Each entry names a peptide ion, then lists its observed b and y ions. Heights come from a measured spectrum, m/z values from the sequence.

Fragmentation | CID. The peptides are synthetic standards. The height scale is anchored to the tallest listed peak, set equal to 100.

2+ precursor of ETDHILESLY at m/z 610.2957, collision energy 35
182.081 16 (y1)
231.098 1 (b2)
295.165 11 (y2)
298.637 1 (b5^2)
346.124 1 (b3)
355.179 1 (b6^2)
382.197 13 (y3)
419.701 1 (b7^2)
437.737 2 (y7^2)
463.217 9 (b8^2)
483.183 1 (b4)
495.251 1 (y8^2)
511.240 100 (y4)
519.759 86 (b9^2)
545.774 1 (y9^2)
596.267 4 (b5)
624.324 2 (y5)
709.352 21 (b6)
737.408 1 (y6)
838.394 34 (b7)
874.467 1 (y7)
925.426 30 (b8)
989.494 1 (y8)
1038.510 54 (b9)

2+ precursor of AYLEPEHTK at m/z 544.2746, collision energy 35
235.108 25 (b2)
248.160 2 (y2)
306.161 3 (y5^2)
348.192 18 (b3)
370.682 1 (y6^2)
385.219 3 (y3)
427.224 36 (y7^2)
471.222 1 (b8^2)
477.234 21 (b4)
508.756 13 (y8^2)
514.262 1 (y4)
574.287 1 (b5)
611.315 100 (y5)
703.330 1 (b6)
740.357 47 (y6)
840.389 6 (b7)
853.441 56 (y7)
941.436 3 (b8)
1016.505 1 (y8)

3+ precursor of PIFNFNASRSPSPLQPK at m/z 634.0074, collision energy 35
211.144 3 (b2)
243.158 1 (y4^2)
244.166 3 (y2)
291.684 1 (y5^2)
335.200 1 (y6^2)
358.213 1 (b3)
372.224 1 (y3)
383.727 1 (y7^2)
427.243 1 (y8^2)
472.255 1 (b4)
485.308 1 (y4)
505.293 1 (y9^2)
524.272 2 (b9^2)
548.809 2 (y10^2)
567.788 3 (b10^2)
582.361 2 (y5)
584.328 3 (y11^2)
616.315 1 (b11^2)
619.324 3 (b5)
641.349 2 (y12^2)
669.393 1 (y6)
708.357 1 (b13^2)
714.883 8 (y13^2)
733.367 1 (b6)
764.899 1 (b14^2)
766.446 3 (y7)
771.905 15 (y14^2)
804.404 1 (b7)
828.928 5 (b15^2)
845.439 100 (y15^2)
853.478 2 (y8)
877.455 1 (b16^2)
891.436 1 (b8)
1009.579 1 (y9)
1047.537 1 (b9)
1096.611 1 (y10)
1134.569 1 (b10)
1167.648 1 (y11)
1281.691 1 (y12)
1318.654 1 (b12)
1428.759 1 (y13)
1528.791 1 (b14)

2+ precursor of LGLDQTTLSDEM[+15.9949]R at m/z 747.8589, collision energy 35
284.197 3 (b3)
322.154 5 (y2)
399.224 19 (b4)
434.197 1 (y7^2)
451.197 17 (y3)
527.282 9 (b5)
548.751 3 (y9^2)
566.224 31 (y4)
606.264 7 (y10^2)
628.330 9 (b6)
653.256 100 (y5)
662.806 12 (y11^2)
691.317 7 (y12^2)
729.378 42 (b7)
766.340 48 (y6)
842.462 20 (b8)
867.388 60 (y7)
929.494 5 (b9)
968.435 55 (y8)
1044.521 11 (b10)
1096.494 24 (y9)
1173.563 2 (b11)
1211.521 18 (y10)
1320.599 3 (b12)
1324.605 1 (y11)
1381.626 1 (y12)

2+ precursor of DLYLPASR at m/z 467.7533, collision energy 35
175.119 1 (y1)
215.624 1 (y4^2)
229.118 30 (b2)
262.151 1 (y2)
272.166 1 (y5^2)
333.188 1 (y3)
353.698 10 (y6^2)
392.182 50 (b3)
410.240 1 (y7^2)
430.241 100 (y4)
505.266 55 (b4)
543.325 60 (y5)
602.318 1 (b5)
673.356 1 (b6)
706.388 88 (y6)
760.388 1 (b7)

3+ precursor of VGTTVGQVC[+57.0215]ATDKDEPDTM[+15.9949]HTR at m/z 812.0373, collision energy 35
258.145 1 (b3)
276.167 1 (y2)
331.158 1 (y5^2)
359.193 1 (b4)
413.226 4 (y3)
437.198 7 (y7^2)
458.261 4 (b5)
501.719 4 (y8^2)
515.282 2 (b6)
559.233 3 (y9^2)
560.261 1 (y4)
623.280 8 (y10^2)
643.341 2 (b7)
661.309 9 (y5)
680.794 2 (y11^2)
716.840 3 (b14^2)
731.317 3 (y12^2)
742.409 3 (b8)
766.836 7 (y13^2)
776.336 8 (y6)
781.362 12 (b15^2)
846.851 19 (y14^2)
873.388 17 (y7)
887.402 3 (b17^2)
896.385 16 (y15^2)
902.440 1 (b9)
937.925 1 (b18^2)
960.415 10 (y16^2)
973.477 2 (b10)
988.925 100 (y17^2)
1002.431 4 (y8)
1011.443 1 (b19^2)
1038.460 31 (y18^2)
1074.525 1 (b11)
1079.973 2 (b20^2)
1088.984 15 (y19^2)
1117.458 2 (y9)
1130.496 2 (b21^2)
1139.507 3 (y20^2)
1168.018 5 (y21^2)
1189.552 2 (b12)
1245.553 1 (y10)
1317.647 1 (b13)
1360.580 1 (y11)
1432.674 2 (b14)
1561.716 2 (b15)
1976.844 1 (y17)

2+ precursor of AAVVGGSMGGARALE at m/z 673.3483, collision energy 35
242.150 8 (b3)
261.145 8 (y2)
332.182 4 (y3)
337.185 1 (y7^2)
341.218 10 (b4)
398.240 7 (b5)
446.221 1 (y9^2)
455.261 5 (b6)
488.283 14 (y4)
503.243 4 (y11^2)
507.761 15 (b12^2)
542.293 15 (b7)
543.280 59 (b13^2)
552.777 28 (y12^2)
559.320 9 (y5)
599.822 100 (b14^2)
602.311 23 (y13^2)
616.341 18 (y6)
673.334 1 (b8)
673.363 1 (y7)
730.355 6 (b9)
787.377 4 (b10)
804.403 18 (y8)
858.414 15 (b11)
891.435 8 (y9)
948.457 20 (y10)
1005.478 51 (y11)
1014.515 21 (b12)
1085.552 36 (b13)
1104.547 12 (y12)
1198.636 8 (b14)
1203.615 1 (y13)

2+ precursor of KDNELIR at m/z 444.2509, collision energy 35
175.119 100 (y1)
244.111 19 (b4^2)
244.129 19 (b2)
265.668 6 (y4^2)
288.203 40 (y2)
322.690 17 (y5^2)
357.195 24 (b6^2)
358.172 35 (b3)
380.203 74 (y6^2)
401.287 73 (y3)
487.215 14 (b4)
530.330 17 (y4)
600.299 41 (b5)
644.373 22 (y5)
713.383 64 (b6)
759.400 75 (y6)